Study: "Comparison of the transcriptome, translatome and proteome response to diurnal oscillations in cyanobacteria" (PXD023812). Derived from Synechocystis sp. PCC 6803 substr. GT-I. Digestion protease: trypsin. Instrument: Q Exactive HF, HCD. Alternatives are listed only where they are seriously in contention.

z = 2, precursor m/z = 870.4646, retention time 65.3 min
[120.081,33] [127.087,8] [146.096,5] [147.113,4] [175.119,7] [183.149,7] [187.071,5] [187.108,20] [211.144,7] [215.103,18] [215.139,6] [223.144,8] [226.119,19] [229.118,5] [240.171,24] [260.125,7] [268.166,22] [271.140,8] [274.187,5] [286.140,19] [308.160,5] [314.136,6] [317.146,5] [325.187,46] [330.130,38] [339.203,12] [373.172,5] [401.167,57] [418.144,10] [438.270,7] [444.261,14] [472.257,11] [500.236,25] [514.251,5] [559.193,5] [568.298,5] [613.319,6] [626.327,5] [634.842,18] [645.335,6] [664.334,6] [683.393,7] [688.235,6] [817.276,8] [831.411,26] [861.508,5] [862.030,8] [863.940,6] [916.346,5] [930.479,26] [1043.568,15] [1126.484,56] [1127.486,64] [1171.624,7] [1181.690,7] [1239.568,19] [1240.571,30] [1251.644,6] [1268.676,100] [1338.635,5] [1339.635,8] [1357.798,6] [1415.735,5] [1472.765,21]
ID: [Delta:H(2)C(2)]-QLGFPQIVWQNEVR
Certainty: 90%
Calculated mass: 1738.9155 Da; Intensity explained: 46%; Bond coverage: 10 of 13; Protein: Phycobilisome rod-core linker polypeptide CpcG (cpcG, P73093); Location: 188-201; Protein's organism: Synechocystis sp.; Order not shown by the fragments: Q1-L2, Q10-E12
Assigned peaks: 1268.676 is y10; 325.187 is b3; 120.081 is imm(F); 831.411 is y6; 930.479 is y7; 240.171 is a2; 268.166 is b2; 1472.765 is y12; 226.119 is internal PQ; 634.842 is y10^2+; 1043.568 is y8; 444.261 is a4; 339.203 is internal PQI; 472.257 is b4; 127.087 is a1; 1171.624 is y9; 438.270 is internal PQIV; 175.119 is y1; 645.335 is y5; 1251.644 is y10-NH3; 308.160 is b3-NH3; 229.118 is internal EV; 626.327 is y10-NH3^2+; 274.187 is y2; 1415.735 is y11